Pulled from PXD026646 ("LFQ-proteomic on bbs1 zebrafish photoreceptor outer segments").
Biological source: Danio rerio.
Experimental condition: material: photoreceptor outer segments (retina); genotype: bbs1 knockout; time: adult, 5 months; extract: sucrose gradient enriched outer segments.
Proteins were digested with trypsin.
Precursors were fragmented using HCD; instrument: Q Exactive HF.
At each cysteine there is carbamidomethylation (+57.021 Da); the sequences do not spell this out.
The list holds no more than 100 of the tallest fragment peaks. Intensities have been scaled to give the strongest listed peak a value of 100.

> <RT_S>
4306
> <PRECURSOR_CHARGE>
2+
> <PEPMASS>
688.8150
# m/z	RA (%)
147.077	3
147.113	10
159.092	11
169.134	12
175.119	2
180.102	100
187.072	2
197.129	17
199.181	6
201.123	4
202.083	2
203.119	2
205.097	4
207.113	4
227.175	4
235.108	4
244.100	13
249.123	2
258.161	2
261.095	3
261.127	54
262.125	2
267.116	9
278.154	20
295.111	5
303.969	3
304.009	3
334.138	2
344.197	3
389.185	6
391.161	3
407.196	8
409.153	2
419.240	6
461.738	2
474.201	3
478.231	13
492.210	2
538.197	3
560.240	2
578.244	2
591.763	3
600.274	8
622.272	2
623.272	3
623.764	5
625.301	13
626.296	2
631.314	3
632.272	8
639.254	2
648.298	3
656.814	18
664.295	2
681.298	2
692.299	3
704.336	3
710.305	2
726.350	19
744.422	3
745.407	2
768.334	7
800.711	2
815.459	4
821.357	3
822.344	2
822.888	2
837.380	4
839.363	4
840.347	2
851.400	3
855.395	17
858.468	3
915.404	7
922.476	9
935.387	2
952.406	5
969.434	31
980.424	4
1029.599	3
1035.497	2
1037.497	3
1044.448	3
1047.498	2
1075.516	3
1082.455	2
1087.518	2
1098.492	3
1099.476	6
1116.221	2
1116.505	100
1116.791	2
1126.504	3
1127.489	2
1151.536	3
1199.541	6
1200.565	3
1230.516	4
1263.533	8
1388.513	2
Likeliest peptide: IM[+15.9949]FNETFAEMK (confidence 99%)
PTMs: oxidation on M2
Elemental formula: C61H93N13O19S2
Calculated monoisotopic mass: 1375.6152 Da
Backbone bonds with an ion: 10 of 10
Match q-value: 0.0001
Protein match: Cytochrome c oxidase subunit 4 (cox4i2, Q6PBL1)
Precursor neutral mass: 1375.615 Da
Order not shown by the fragments: none
What each peak is: y9 = 1116.505 | b2 = 261.127 | y8 = 969.434 | y2 = 278.154 | y6 = 726.350 | parent-CH4SO 2+ = 656.814 | b2-CH4SO = 197.129 | y7 = 855.395 | y4 = 478.231 | y5 = 625.301 | y1 = 147.113 | internal M[+15.9949]F-CO = 267.116 | y10-CH4SO 2+ = 600.274 | y3 = 407.196 | y10 = 1263.533 | y10 2+ = 632.272 | y10-CH4SO = 1199.541 | b9 = 1099.476 | y3-H2O = 389.185 | y10-NH3 2+ = 623.764 | internal M[+15.9949]F = 295.111 | y7-H2O = 837.380 | b10 = 1230.516 | internal FNE = 391.161 | b3-CH4SO = 344.197 | y9-H2O = 1098.492 | internal M[+15.9949]FNE = 538.197 | y10-H2O 2+ = 623.272 | b9-NH3 = 1082.455 | internal FNET = 492.210 | internal M[+15.9949]FN = 409.153 | internal TF = 249.123
Looks chimeric with: FGEEFSM[+15.9949]DPFR (2+, m/z 689.29): y1 = 175.119 | b2 = 205.097 | b3 = 334.138 | y3 = 419.240 | y5 = 681.298 | y6 = 768.334 | y7 = 915.404 | y8 = 1044.448